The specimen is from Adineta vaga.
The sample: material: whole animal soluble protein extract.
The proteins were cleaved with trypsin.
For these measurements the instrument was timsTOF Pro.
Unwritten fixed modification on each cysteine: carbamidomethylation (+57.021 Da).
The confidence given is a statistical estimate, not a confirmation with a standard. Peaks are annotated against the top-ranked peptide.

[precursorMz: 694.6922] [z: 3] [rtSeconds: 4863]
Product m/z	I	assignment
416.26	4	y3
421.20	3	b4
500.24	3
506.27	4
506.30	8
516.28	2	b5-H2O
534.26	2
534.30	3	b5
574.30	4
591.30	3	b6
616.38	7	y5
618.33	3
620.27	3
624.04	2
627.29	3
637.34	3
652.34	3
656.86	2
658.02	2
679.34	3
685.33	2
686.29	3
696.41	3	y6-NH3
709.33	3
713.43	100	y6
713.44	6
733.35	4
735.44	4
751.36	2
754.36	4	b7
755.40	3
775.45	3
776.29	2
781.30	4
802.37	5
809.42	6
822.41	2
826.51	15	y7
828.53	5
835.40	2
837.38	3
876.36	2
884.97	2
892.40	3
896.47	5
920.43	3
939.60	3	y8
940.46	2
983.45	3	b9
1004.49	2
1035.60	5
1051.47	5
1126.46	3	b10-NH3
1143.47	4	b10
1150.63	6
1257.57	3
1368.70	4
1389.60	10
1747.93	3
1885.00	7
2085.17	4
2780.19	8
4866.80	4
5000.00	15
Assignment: SYIGLGYNDCIIPTVIQR (prob. 99%)
Mods: only the fixed ones | Molecular formula: C93H148N24O28S | Calculated mass: 2081.0616 Da | Precursor mass error: -3.3 ppm | Measured neutral mass: 2081.055 Da | Residues whose order the peaks leave open: S1-G4, N8-D9, T14-V15, I16-R18